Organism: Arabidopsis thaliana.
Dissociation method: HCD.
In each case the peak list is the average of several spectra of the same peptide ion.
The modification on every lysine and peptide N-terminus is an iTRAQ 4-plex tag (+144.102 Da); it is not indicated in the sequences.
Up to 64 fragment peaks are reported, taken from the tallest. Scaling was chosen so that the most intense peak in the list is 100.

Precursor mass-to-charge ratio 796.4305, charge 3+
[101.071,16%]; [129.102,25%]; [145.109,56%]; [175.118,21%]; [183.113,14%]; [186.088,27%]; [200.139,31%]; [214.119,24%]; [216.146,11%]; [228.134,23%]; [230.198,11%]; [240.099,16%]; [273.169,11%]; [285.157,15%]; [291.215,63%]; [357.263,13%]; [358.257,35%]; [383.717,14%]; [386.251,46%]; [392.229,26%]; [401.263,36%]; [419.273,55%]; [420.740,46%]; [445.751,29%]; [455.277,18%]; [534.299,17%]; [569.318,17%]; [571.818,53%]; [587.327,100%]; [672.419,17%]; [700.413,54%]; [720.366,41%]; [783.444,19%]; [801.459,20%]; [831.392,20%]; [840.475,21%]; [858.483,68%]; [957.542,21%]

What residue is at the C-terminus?
That is lysine (K).

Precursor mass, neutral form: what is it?
Taking the proton mass 1.00728 off the m/z and then multiplying by 3 gives 2386.270 Da.

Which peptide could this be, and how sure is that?
AGISNLTGVQGAVNIQGEDQK
Confidence: near certain

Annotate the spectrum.
- 291.215: y1
- 419.273: y2
- 534.299: y3
- 720.366: y5
- 216.146: b1
- 273.169: b2
- 386.251: b3
- 587.327: b5
- 700.413: b6
- 801.459: b7
- 858.483: b8
- 957.542: b9
- 401.263: y2-H2O
- 831.392: y6-NH3
- 455.277: b4-H2O
- 569.318: b5-H2O
- 783.444: b7-H2O
- 840.475: b8-H2O
- 358.257: a3
- 672.419: a6
- 186.088: int QG
- 200.139: int NL-CO
- 214.119: int VN
- 228.134: int NL
- 285.157: int GVQ
- 101.071: imm Q
- 145.109: whole tag

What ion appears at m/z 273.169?
The identity of the m/z 273.169 peak is b2: the first 2 residues (AG), charge 1+.

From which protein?
Fructose-1,6-bisphosphatase 1, chloroplastic (CFBP1, P25851), residues 121 to 141.

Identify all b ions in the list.
b1, b2, b3, b5, b6, b7, b8 and b9.

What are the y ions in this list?
y1, y2, y3 and y5.